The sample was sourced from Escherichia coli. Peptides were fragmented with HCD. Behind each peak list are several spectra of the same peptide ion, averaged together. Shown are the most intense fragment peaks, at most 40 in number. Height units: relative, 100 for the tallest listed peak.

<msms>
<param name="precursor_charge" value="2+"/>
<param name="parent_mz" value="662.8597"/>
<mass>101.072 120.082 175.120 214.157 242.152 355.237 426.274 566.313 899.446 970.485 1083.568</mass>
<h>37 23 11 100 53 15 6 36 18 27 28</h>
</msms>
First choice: LQLAWPQQQGR, fairly confident
Chemical formula: C59H93N19O16; Intensity explained: 83%; Bonds covered: 4 of 10; Organism: Escherichia coli; Residues the ladder does not order: L1-Q2, W5-G10
Fragment annotation: {"214.157": "a2", "242.152": "b2", "101.072": "imm Q", "1083.568": "y9", "970.485": "y8", "899.446": "y7", "355.237": "b3", "175.120": "y1", "426.274": "b4"}